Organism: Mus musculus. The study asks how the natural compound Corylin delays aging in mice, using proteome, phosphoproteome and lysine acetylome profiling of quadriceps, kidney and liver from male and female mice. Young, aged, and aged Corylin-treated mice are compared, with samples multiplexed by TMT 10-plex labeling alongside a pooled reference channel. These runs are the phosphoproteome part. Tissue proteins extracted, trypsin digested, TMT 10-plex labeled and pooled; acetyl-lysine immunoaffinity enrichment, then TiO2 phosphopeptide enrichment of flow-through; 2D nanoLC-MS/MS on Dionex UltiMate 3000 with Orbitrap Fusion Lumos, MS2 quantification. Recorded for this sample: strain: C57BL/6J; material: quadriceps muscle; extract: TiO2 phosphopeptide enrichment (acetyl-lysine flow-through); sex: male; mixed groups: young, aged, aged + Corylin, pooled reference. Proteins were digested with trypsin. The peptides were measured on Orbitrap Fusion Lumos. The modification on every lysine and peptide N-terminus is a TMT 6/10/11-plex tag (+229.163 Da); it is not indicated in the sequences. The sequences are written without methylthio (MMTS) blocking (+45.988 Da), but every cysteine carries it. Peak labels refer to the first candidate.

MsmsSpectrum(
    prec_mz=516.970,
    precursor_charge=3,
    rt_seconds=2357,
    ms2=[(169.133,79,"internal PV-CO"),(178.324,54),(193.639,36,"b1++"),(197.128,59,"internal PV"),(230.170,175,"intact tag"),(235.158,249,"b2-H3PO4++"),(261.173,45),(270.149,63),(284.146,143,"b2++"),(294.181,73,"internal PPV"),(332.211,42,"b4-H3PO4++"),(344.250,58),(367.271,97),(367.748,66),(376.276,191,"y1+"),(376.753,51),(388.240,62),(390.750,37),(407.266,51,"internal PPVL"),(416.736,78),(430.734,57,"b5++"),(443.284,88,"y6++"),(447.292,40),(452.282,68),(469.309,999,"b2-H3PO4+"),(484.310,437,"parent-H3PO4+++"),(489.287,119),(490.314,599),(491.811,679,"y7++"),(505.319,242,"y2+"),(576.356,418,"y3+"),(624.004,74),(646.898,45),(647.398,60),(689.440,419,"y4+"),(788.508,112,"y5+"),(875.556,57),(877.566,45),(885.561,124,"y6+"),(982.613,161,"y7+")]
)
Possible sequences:
1) RT(ph)PPVLAEK (99%)
Modifications: phosphorylation on T2
Elemental formula: C61[13C]8H120N15[15N]2O20P
Share of listed intensity explained: 74%
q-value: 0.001
Protein match: Striated muscle-specific serine/threonine-protein kinase (Speg, Q62407)
Location: 2302-2310
Neutral mass: 1547.888 Da
Peptide ends: one end was not made by the enzyme